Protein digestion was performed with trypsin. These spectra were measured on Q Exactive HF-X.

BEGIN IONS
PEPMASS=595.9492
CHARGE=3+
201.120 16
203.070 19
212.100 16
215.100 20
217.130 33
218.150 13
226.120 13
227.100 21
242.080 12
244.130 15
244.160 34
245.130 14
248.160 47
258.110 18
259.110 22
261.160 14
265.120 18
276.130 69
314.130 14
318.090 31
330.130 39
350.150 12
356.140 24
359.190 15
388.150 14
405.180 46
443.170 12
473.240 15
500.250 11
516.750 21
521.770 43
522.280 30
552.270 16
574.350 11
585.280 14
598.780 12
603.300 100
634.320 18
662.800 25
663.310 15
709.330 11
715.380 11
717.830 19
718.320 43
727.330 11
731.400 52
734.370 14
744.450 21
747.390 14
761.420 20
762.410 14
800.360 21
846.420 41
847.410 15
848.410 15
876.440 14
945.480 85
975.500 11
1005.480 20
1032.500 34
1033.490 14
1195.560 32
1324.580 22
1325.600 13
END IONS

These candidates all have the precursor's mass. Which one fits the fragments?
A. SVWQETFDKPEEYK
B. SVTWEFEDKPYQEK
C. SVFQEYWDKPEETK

Result: C, SVFQEYWDKPEETK. Matching b and y ions: 1 for A, 1 for B and 10 for C.

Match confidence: confident
Interpreted peaks: y2 = 248.160; y5 = 603.300; y6 = 731.400; y7 = 846.420; y8 = 1032.500; y8²⁺ = 516.750; y9 = 1195.560; y10 = 1324.580; y10²⁺ = 662.800; y12²⁺ = 800.360; y3-H2O = 359.190; y5-H2O = 585.280; y11-H2O²⁺ = 717.830; y11-NH3²⁺ = 718.320